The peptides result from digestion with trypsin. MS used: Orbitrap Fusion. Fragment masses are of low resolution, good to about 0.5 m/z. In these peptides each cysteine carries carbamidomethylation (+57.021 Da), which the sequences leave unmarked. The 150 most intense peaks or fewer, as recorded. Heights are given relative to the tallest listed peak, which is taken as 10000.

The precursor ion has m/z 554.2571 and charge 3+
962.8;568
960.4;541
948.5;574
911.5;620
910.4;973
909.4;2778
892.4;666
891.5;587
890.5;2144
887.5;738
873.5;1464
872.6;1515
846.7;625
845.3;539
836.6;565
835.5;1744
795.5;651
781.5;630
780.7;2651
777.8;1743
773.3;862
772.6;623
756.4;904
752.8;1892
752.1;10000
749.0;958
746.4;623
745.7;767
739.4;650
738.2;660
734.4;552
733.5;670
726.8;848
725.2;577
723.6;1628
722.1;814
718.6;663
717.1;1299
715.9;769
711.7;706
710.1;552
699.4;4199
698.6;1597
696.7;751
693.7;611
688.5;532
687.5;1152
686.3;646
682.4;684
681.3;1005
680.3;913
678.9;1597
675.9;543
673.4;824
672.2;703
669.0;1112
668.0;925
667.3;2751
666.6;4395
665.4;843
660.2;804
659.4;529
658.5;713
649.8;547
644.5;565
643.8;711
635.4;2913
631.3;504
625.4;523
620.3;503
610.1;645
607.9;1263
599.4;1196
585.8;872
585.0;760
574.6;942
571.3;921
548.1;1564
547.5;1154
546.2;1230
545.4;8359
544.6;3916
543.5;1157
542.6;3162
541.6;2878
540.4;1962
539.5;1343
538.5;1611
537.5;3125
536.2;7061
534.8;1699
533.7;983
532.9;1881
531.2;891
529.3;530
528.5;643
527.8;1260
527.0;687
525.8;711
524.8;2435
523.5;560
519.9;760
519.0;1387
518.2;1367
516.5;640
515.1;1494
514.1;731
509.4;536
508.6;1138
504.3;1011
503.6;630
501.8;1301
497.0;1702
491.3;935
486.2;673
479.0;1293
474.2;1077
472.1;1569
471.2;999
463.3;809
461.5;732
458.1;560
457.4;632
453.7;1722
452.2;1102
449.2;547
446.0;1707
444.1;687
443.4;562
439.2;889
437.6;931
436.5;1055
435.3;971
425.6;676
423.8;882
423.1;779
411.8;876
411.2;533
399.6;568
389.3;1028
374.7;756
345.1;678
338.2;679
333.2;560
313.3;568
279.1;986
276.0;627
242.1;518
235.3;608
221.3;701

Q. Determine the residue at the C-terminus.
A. The residue is arginine (R).

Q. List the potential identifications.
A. TGGLNDTVFDVDHDR
Confidence in the match: 98%
Runners-up: none close

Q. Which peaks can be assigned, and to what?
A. 452.2 y_7^2, 666.6 y_11^2, 723.6 y_12^2, 752.1 y_13^2, 756.4 y_6, 780.7 y_14^2

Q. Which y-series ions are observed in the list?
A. y6, y7, y11, y12, y13 and y14.

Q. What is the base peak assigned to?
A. The annotation at m/z 752.1 is y_13^2, which stands for the last 13 residues (GLNDTVFDVDHDR), charge 2+.

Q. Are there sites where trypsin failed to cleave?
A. Zero.